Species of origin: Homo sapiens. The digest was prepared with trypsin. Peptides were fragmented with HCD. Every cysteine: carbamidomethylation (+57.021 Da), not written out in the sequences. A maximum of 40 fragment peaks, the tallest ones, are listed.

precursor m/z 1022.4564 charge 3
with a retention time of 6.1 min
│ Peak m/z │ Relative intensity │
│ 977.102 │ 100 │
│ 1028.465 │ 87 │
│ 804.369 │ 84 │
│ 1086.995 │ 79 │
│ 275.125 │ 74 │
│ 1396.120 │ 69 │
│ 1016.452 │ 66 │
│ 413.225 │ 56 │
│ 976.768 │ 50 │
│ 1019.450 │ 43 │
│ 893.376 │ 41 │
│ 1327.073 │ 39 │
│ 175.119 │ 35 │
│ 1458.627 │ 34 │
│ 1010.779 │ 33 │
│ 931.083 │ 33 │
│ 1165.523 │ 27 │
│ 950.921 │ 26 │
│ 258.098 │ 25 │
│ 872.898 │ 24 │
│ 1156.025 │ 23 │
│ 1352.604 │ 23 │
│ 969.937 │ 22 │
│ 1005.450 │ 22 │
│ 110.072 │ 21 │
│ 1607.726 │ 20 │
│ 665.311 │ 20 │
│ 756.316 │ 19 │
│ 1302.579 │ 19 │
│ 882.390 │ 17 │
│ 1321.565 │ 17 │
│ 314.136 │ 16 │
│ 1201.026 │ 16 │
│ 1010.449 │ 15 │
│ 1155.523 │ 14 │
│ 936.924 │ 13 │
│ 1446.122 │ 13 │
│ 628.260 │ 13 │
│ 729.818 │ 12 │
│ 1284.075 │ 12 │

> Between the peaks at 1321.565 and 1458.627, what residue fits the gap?
For a gap of 137.062, the match is histidine (H), with residue mass 137.059.

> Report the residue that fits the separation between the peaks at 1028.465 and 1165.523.
Subtraction gives 137.058, which matches the residue mass of histidine (H) (137.059).

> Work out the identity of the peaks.
y24^3 isotope 977.102 | y8 1028.465 | y13^2 804.369 | y18^2 1086.995 | b2 275.125 | y23^2 1396.120 | p-H2O^3 1016.452 | y3 413.225 | y24^3 976.768 | b17^2 1019.450 | b7 893.376 | b22^2 1327.073 | y1 175.119 | b12 1458.627 | y23^3 931.083 | y9 1165.523 | b16^2 950.921 | y14^2 872.898 | y19^2 isotope 1156.025 | y22^2 1352.604 | y16^2 969.937 | Imm-H 110.072 | y13 1607.726 | y5 665.311 | b6 756.316 | y10 1302.579 | b15^2 882.390 | b11 1321.565 | b20^2 1201.026 | y8-H2O 1010.449 | y19^2 1155.523 | b24^2 1446.122 | b5 628.260 | b12^2 729.818 | y21^2 1284.075

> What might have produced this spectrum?
HHSHEQHPHGHHPHAHHPHEHDTHR
Estimated probability: 0.99